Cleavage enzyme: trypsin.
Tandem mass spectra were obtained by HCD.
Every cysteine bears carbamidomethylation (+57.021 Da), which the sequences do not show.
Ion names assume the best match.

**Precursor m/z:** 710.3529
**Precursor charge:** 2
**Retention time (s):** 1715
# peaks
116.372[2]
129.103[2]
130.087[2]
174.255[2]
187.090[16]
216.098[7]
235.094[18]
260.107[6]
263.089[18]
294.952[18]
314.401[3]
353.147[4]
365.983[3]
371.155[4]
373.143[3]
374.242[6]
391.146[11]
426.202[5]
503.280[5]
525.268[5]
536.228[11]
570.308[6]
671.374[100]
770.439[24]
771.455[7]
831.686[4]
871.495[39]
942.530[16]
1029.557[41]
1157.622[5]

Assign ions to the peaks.
y4 at 374.24; y5 at 503.28; y7 at 671.37; y8 at 770.44; y9 at 871.50; y10 at 942.53; y11 at 1029.56; y12 at 1157.62; b2 at 263.09; b3 at 391.15; y1-H2O at 129.10; y1-NH3 at 130.09; y12-H2O++ at 570.31; b3-H2O at 373.14; a2 at 235.09; QS internal at 216.10; MQ internal at 260.11; PAEGA internal at 426.20; PAEGAV internal at 525.27

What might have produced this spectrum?
MMQSATVPAEGAVK (prob. 99%)